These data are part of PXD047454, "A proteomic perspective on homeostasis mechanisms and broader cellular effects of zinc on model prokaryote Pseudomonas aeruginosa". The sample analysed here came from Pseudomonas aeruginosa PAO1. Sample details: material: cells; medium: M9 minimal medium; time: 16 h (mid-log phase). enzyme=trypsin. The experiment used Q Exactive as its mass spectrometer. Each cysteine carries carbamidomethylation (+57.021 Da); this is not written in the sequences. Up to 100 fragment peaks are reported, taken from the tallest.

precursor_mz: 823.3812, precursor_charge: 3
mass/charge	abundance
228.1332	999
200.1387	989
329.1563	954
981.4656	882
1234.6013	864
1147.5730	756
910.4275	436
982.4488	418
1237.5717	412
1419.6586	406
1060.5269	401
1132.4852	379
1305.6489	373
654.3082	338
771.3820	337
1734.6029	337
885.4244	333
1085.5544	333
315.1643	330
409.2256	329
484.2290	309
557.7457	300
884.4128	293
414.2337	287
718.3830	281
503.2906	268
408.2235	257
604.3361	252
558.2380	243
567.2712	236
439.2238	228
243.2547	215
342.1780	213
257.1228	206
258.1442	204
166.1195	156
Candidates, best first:
* RGDPLDTETM(ox)VGAQASQQQYEK, 90%
Mods: oxidation on M10
Formula: C101H162N30O40S
Mass error: -2.7 ppm
Share of listed intensity explained: 37%
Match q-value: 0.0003
Order not shown by the fragments: R1-D3, P4-D6, T7-E8, T9-M10, G12-Q14, S16-Q18, Y20-K22
Matched peaks:
ion	m/z
int GAQ	257.1228
y2-H2O	258.1442
b3	329.1563
y3	439.2238
b9-H2O++	484.2290
b10-H2O++	557.7457
b10-NH3++	558.2380
y4	567.2712
b6	654.3082
b8	884.4128
y7	910.4275
y8	981.4656
b10	1132.4852
y11	1237.5717
Further peaks fit a co-eluting peptide: NLNASSNDLNTSLQR (2+, m/z 823.91): b2 228.1332, b3 342.1780, y4 503.2906, y5 604.3361, y6 718.3830, y10 1147.5730, y11 1234.6013